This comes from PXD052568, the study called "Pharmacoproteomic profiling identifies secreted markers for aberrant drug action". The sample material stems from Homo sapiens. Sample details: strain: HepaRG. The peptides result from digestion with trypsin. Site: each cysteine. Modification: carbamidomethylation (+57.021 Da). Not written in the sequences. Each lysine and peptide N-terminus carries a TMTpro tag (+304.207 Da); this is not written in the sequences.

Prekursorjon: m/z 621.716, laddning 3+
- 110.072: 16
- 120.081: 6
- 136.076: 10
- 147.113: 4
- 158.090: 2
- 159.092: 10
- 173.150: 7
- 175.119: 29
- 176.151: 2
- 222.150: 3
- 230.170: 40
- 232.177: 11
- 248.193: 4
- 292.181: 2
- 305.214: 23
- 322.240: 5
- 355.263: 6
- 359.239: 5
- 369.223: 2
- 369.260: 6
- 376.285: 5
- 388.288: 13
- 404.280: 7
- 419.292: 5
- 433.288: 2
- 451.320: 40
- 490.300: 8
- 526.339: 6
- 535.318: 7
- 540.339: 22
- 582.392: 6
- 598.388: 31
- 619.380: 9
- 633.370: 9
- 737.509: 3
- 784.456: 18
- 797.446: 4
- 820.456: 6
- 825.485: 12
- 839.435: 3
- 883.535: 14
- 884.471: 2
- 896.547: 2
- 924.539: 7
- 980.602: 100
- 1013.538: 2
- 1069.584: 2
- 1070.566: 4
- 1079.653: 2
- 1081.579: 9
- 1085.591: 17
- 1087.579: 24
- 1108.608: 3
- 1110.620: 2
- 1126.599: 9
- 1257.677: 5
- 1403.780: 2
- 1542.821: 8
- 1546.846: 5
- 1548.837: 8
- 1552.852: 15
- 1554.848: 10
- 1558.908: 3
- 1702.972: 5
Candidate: KGADVWFK - secure, 99%
Modifications: only the fixed ones
Molecular formula: C70[13C]21H142N14[15N]6O20
Theoretical neutral mass: 1862.1236 Da
Share of listed intensity explained: 45%
Bond coverage: 7 of 7
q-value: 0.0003
Taxon: Homo sapiens
Neutral mass: 1862.126 Da
Marked peaks:
- 110.072: 16 (unknown)
- 120.081: 6 (imm(F))
- 136.076: 10 (unknown)
- 147.113: 4 (unknown)
- 158.090: 2 (unknown)
- 159.092: 10 (imm(W))
- 173.150: 7 (unknown)
- 175.119: 29 (unknown)
- 176.151: 2 (unknown)
- 222.150: 3 (unknown)
- 230.170: 40 (unknown)
- 232.177: 11 (unknown)
- 248.193: 4 (unknown)
- 292.181: 2 (unknown)
- 305.214: 23 (cleaved tag)
- 322.240: 5 (unknown)
- 355.263: 6 (unknown)
- 359.239: 5 (unknown)
- 369.223: 2 (unknown)
- 369.260: 6 (b1 2+)
- 376.285: 5 (unknown)
- 388.288: 13 (unknown)
- 404.280: 7 (unknown)
- 419.292: 5 (unknown)
- 433.288: 2 (b3 2+)
- 451.320: 40 (y1)
- 490.300: 8 (unknown)
- 526.339: 6 (unknown)
- 535.318: 7 (unknown)
- 540.339: 22 (b5 2+)
- 582.392: 6 (unknown)
- 598.388: 31 (y2)
- 619.380: 9 (unknown)
- 633.370: 9 (b6 2+)
- 737.509: 3 (b1)
- 784.456: 18 (y3)
- 797.446: 4 (unknown)
- 820.456: 6 (unknown)
- 825.485: 12 (unknown)
- 839.435: 3 (unknown)
- 883.535: 14 (y4)
- 884.471: 2 (unknown)
- 896.547: 2 (unknown)
- 924.539: 7 (unknown)
- 980.602: 100 (b4)
- 1013.538: 2 (unknown)
- 1069.584: 2 (y6)
- 1070.566: 4 (unknown)
- 1079.653: 2 (b5)
- 1081.579: 9 (unknown)
- 1085.591: 17 (unknown)
- 1087.579: 24 (unknown)
- 1108.608: 3 (y7-H2O)
- 1110.620: 2 (unknown)
- 1126.599: 9 (y7)
- 1257.677: 5 (unknown)
- 1403.780: 2 (unknown)
- 1542.821: 8 (unknown)
- 1546.846: 5 (unknown)
- 1548.837: 8 (unknown)
- 1552.852: 15 (unknown)
- 1554.848: 10 (unknown)
- 1558.908: 3 (unknown)
- 1702.972: 5 (unknown)